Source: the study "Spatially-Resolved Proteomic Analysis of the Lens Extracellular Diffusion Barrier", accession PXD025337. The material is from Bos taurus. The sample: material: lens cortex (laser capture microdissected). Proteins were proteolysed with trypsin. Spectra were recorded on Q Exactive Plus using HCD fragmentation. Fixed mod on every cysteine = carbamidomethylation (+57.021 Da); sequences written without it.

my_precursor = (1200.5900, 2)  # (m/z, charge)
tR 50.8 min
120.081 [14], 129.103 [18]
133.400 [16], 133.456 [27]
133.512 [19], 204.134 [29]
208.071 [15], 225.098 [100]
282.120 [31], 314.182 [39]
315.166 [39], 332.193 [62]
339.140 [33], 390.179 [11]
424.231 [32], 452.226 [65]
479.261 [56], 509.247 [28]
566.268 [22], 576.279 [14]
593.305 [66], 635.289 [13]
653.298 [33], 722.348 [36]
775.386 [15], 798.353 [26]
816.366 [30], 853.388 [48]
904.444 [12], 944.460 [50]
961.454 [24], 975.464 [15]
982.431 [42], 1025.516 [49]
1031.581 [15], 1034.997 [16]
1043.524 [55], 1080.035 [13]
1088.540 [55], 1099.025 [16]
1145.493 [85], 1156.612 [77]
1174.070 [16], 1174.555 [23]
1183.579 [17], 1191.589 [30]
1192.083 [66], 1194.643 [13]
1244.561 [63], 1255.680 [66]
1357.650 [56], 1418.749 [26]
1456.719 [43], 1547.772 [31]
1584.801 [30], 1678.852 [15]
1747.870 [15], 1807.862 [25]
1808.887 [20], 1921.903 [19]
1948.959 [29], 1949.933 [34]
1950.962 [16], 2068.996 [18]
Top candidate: SHGGLGGSYKVIVYEMENFQGK
Certainty: very high
Modified residues: none
Mass error: +3.1 ppm
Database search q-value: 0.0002
From protein: Beta-crystallin B3 (CRYBB3, P19141)
Residues: 16-37
Species: Bos taurus
Order not shown by the fragments: S1-H2, G21-K22
Peak assignments:
- F immonium, 120.08
- y1-H2O, 129.10
- y2, 204.13
- b2, 225.10
- b3, 282.12
- y3-H2O, 314.18
- y3-NH3, 315.17
- y3, 332.19
- b4, 339.14
- internal-NFQ, 390.18
- a5, 424.23
- b5, 452.23
- y4, 479.26
- b6, 509.25
- b7, 566.27
- y5-NH3, 576.28
- y5, 593.31
- b8-H2O, 635.29
- b8, 653.30
- y6, 722.35
- b9-H2O, 798.35
- b9, 816.37
- y7, 853.39
- b17^2+, 904.44
- b10, 944.46
- b18^2+, 961.45
- y8, 982.43
- b11-H2O, 1025.52
- b19^2+, 1035.00
- b11, 1043.52
- y20-NH3^2+, 1080.04
- y20^2+, 1088.54
- b20^2+, 1099.03
- y9, 1145.49
- b12, 1156.61
- prec-H2O^2+, 1191.59
- prec-NH3^2+, 1192.08
- y10, 1244.56
- b13, 1255.68
- y11, 1357.65
- b14, 1418.75
- y12, 1456.72
- b15, 1547.77
- y13, 1584.80
- y14, 1747.87
- b17, 1807.86
- b18, 1921.90
- y17, 1948.96
- b19, 2069.00